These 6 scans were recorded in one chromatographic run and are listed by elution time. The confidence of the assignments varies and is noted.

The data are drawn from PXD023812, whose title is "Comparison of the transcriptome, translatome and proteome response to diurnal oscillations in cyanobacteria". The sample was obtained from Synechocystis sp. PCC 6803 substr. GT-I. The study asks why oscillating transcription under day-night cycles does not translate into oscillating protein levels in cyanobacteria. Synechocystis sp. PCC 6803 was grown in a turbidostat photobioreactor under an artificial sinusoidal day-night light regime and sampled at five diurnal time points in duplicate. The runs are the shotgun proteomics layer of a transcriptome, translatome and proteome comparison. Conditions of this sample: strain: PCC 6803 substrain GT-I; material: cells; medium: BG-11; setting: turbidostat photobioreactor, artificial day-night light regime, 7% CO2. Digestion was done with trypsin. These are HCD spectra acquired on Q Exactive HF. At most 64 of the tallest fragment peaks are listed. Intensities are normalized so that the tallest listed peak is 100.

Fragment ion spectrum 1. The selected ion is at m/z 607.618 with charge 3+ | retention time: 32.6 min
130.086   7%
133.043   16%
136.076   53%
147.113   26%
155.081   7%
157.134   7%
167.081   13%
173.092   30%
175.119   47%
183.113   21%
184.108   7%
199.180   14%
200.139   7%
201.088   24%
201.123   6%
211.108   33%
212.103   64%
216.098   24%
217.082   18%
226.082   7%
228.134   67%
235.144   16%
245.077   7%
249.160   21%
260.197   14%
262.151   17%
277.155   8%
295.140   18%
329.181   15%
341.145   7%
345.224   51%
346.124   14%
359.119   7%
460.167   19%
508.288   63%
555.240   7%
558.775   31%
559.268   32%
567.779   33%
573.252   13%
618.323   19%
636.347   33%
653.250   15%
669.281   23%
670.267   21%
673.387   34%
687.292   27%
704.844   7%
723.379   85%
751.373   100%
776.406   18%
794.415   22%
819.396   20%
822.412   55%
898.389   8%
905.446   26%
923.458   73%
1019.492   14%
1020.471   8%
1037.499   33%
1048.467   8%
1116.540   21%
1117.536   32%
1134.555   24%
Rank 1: LNTDENPNTAS[+27.9949]QYGIR
Confidence: about even, 60%
Not ruled out: LNTDENPNT[+27.9949]ASQYGIR - less likely, 30%
The peaks do not settle the modification site.
Assignments, taking the likeliest candidate: 136.076 -> imm Y; 155.081 -> TA-18 internal; 173.092 -> TA internal; 175.119 -> y1; 184.108 -> NP-28 internal; 200.139 -> a2; 211.108 -> b2-17; 212.103 -> NP internal; 216.098 -> NT internal; 217.082 -> TD internal; 228.134 -> b2; 245.077 -> DE internal; 329.181 -> b3; 341.145 -> ENP internal; 345.224 -> y3; 346.124 -> TDE internal; 359.119 -> DEN internal; 460.167 -> NTDE internal; 508.288 -> y4; 555.240 -> b5-18; 558.775 -> y10-18^2; 559.268 -> y10-17^2; 567.779 -> y10^2; 573.252 -> b5; 636.347 -> y5; 669.281 -> b6-18; 670.267 -> b6-17; 687.292 -> b6; 751.373 -> y6; 822.412 -> y7; 898.389 -> b8; 905.446 -> y8-18; 923.458 -> y8; 1019.492 -> y9-18; 1020.471 -> y9-17; 1037.499 -> y9; 1116.540 -> y10-18; 1117.536 -> y10-17; 1134.555 -> y10

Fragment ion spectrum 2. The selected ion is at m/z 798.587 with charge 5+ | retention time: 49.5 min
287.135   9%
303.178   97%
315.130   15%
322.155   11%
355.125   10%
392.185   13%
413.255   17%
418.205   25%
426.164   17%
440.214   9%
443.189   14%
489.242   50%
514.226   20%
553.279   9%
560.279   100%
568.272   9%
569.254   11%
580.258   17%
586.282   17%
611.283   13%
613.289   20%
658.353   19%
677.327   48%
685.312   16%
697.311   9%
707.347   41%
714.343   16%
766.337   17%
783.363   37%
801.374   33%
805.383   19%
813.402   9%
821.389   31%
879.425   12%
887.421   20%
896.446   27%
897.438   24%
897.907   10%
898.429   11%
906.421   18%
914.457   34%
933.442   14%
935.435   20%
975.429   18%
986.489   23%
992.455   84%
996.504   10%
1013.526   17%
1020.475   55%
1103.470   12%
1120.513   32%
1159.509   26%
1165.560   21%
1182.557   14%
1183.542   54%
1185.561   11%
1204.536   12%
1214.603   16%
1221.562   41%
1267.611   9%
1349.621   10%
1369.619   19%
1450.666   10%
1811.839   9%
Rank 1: ALTDNAQSLVN[+0.9840]GAAQAVYNKFPYTTQTQGNNFAADQR
Confidence: highly likely, 85%
Not ruled out: nothing close
Assignments: 287.135 -> AQS internal; 303.178 -> y2; 315.130 -> ADQ internal; 418.205 -> y3; 489.242 -> y4; 553.279 -> YNKF internal; 560.279 -> y5; 568.272 -> b6-18; 569.254 -> b6-17; 586.282 -> b6; 611.283 -> y11^2; 697.311 -> b7-17; 707.347 -> y6; 714.343 -> b7; 783.363 -> b8-18; 801.374 -> b8; 821.389 -> y7; 896.446 -> b9-18; 897.438 -> b9-17; 897.907 -> y16-17^2; 906.421 -> y16^2; 914.457 -> b9; 935.435 -> y8; 975.429 -> y9-17; 992.455 -> y9; 996.504 -> b10-17; 1013.526 -> b10; 1120.513 -> y10; 1182.557 -> y20^2; 1204.536 -> y11-17; 1221.562 -> y11; 1267.611 -> y22^2; 1349.621 -> y12; 1450.666 -> y13; 1811.839 -> y16

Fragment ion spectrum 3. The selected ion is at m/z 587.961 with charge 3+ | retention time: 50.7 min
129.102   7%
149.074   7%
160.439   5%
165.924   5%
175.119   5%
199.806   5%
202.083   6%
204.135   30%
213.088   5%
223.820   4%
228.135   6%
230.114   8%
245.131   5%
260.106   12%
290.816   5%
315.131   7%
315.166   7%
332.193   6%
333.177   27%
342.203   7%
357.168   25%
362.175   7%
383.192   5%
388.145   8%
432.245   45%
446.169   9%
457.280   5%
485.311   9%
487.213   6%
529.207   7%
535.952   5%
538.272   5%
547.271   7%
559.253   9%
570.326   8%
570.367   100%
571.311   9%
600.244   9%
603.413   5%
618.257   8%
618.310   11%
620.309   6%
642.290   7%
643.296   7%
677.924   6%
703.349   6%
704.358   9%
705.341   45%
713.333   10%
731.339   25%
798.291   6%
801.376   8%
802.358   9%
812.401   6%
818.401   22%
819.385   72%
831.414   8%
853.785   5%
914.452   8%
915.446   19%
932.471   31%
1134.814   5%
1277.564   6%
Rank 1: MQDAITAVINSADVQ[+0.9840]GK
Confidence: almost certain, 98%
Not ruled out: nothing close
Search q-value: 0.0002
Assignments: 129.102 -> y1-18; 202.083 -> NS internal; 204.135 -> y2; 228.135 -> IN internal; 260.106 -> b2; 315.131 -> QDA internal; 315.166 -> y3-18; 333.177 -> y3; 388.145 -> NSAD internal; 432.245 -> y4; 446.169 -> b4; 547.271 -> y5; 559.253 -> b5; 618.310 -> y6; 642.290 -> b6-18; 703.349 -> a7; 705.341 -> y7; 713.333 -> b7-18; 731.339 -> b7; 801.376 -> y8-18; 802.358 -> y8-17; 812.401 -> b8-18; 819.385 -> y8; 914.452 -> y9-18; 915.446 -> y9-17; 932.471 -> y9

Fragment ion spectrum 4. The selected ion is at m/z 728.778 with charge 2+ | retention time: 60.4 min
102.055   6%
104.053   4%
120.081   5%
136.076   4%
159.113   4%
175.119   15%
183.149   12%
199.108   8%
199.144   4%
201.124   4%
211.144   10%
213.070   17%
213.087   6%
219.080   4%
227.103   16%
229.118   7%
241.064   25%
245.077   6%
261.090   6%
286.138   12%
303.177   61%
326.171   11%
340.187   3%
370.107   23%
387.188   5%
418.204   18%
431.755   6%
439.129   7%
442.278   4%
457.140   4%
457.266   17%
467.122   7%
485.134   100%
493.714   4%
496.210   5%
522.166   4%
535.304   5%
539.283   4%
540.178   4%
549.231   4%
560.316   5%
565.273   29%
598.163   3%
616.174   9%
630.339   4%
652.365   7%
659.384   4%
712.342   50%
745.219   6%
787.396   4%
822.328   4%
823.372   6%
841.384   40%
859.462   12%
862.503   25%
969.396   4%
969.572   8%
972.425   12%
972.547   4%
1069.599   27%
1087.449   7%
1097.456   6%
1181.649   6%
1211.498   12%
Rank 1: C[+39.9949]PEDMEFFDQR
Confidence: more likely than not, 75%
Not ruled out: nothing close
Assignments: 102.055 -> imm E; 104.053 -> imm M; 120.081 -> imm F; 175.119 -> y1; 199.108 -> PE-28 internal; 213.070 -> a2; 227.103 -> PE internal; 241.064 -> b2; 245.077 -> ED internal; 261.090 -> ME internal; 303.177 -> y2; 370.107 -> b3; 418.204 -> y3; 457.140 -> a4; 467.122 -> b4-18; 485.134 -> b4; 565.273 -> y4; 598.163 -> b5-18; 616.174 -> b5; 712.342 -> y5; 745.219 -> b6; 823.372 -> y6-18; 841.384 -> y6; 972.425 -> y7; 1087.449 -> y8

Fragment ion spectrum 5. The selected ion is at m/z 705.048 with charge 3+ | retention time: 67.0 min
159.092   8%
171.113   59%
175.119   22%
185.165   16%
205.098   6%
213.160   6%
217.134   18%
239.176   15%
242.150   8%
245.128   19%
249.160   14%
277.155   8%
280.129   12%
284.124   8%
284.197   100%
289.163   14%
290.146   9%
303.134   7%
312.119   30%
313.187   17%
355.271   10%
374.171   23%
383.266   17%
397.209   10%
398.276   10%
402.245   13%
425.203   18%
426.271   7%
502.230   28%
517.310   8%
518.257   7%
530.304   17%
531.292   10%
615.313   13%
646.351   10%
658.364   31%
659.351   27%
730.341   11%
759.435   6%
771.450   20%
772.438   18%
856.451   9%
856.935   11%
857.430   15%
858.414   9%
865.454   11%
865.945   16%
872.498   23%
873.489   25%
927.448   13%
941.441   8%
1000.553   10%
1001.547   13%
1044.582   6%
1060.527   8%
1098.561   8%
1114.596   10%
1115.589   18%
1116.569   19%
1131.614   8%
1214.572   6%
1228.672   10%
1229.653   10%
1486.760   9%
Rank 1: AVIVPFEQLN[+0.9840]Q[+0.9840]TLQQINR
Confidence: about even, 45%
Not ruled out: AVIVPFEQ[+0.9840]LN[+0.9840]QTLQQINR - less likely, 25%; AVIVPFEQ[+0.9840]LNQ[+0.9840]TLQQINR - less likely, 5%; AVIVPFEQLN[+0.9840]QTLQ[+0.9840]QINR - less likely, 5%
The peaks do not settle the modification site.
Assignments, taking the likeliest candidate: 171.113 -> b2; 175.119 -> y1; 185.165 -> VI-28 internal; 213.160 -> VI internal; 217.134 -> PF-28 internal; 242.150 -> QL internal; 245.128 -> PF internal; 284.197 -> b3; 289.163 -> y2; 355.271 -> a4; 374.171 -> PFE internal; 383.266 -> b4; 402.245 -> y3; 502.230 -> PFEQ internal; 530.304 -> y4; 615.313 -> PFEQL internal; 658.364 -> y5; 730.341 -> PFEQLN[+0.9840] internal; 771.450 -> y6; 856.935 -> y14-18^2; 857.430 -> y14-17^2; 865.945 -> y14^2; 872.498 -> y7; 1001.547 -> y8; 1098.561 -> y9-18; 1116.569 -> y9; 1229.653 -> y10; 1486.760 -> y12

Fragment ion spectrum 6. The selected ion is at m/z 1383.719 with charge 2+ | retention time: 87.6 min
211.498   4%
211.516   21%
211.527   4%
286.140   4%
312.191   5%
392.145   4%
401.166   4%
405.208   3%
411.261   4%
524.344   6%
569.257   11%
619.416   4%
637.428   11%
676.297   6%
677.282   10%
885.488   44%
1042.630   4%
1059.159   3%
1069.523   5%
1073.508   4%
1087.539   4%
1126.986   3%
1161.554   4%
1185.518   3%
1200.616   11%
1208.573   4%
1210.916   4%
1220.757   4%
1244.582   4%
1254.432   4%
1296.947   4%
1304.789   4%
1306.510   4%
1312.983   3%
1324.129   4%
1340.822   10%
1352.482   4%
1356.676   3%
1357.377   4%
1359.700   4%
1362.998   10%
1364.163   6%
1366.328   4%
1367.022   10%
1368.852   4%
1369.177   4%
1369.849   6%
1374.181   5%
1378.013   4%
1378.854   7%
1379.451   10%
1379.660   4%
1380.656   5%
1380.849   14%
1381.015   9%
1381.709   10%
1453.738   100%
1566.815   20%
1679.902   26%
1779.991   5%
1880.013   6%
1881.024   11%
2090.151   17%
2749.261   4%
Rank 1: DGIDFQ[+0.9840]PITVLLPGGEEVPFFFTVK
Confidence: highly likely, 90%
Not ruled out: nothing close
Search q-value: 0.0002
Assignments: 286.140 -> b3; 312.191 -> PIT internal; 392.145 -> DFQ[+0.9840] internal; 401.166 -> b4; 411.261 -> PITV internal; 524.344 -> PITVL internal; 569.257 -> PGGEEV internal; 637.428 -> PITVLL internal; 677.282 -> b6; 885.488 -> y7; 1069.523 -> b10-18; 1087.539 -> b10; 1200.616 -> b11; 1356.676 -> y12; 1453.738 -> y13; 1566.815 -> y14; 1679.902 -> y15; 1880.013 -> y17; 1881.024 -> y17 13C; 2090.151 -> y19